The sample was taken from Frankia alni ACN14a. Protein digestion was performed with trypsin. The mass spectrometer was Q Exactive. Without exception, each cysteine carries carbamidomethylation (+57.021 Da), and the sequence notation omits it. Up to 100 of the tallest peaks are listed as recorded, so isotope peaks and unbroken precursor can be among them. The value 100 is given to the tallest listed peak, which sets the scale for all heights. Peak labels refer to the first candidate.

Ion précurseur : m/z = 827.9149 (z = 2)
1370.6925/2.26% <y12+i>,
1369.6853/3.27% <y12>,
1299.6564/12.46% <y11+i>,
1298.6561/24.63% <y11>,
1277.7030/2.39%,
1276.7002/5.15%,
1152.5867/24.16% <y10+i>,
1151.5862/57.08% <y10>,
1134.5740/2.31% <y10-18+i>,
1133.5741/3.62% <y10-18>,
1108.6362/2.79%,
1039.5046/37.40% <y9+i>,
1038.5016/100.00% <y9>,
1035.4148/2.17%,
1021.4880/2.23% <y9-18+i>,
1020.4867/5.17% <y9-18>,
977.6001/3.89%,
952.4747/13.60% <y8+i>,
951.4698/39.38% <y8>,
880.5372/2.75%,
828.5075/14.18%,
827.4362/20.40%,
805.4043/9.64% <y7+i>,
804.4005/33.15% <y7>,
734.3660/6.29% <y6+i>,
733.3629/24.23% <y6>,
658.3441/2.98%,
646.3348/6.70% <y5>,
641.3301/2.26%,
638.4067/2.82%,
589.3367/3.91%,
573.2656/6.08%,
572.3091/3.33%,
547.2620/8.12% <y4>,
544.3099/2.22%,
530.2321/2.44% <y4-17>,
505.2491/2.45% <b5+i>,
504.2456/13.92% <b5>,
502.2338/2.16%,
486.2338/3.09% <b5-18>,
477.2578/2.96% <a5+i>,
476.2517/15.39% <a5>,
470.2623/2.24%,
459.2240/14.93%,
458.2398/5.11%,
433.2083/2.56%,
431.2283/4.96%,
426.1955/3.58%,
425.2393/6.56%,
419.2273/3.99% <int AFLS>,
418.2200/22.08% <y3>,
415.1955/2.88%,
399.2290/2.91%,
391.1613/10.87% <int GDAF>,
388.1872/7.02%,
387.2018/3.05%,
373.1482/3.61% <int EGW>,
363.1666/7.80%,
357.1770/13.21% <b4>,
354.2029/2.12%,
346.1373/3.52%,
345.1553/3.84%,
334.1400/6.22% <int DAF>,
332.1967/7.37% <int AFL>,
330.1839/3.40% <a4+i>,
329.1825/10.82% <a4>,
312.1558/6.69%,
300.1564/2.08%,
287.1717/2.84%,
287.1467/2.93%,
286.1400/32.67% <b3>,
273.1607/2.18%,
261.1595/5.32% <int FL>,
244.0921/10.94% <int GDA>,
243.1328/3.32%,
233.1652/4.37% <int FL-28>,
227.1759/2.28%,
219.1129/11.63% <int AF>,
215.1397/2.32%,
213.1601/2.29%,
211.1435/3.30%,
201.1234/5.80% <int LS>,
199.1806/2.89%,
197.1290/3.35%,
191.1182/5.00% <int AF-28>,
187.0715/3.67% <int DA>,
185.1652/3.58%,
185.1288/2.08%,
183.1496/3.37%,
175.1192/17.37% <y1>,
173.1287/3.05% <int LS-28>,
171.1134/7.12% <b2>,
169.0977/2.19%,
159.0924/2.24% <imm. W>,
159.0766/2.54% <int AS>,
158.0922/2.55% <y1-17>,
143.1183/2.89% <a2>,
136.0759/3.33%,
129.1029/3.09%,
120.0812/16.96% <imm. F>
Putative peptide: LGDAFLSFASVEGWR
Match confidence: firm
Modifications: none
Chemical formula: C77H111N19O22
Theoretical neutral mass: 1653.8151 Da
Precursor mass error: +0.1 ppm
Intensity explained: 76%
Bonds covered: 12 of 14
Organism: Frankia alni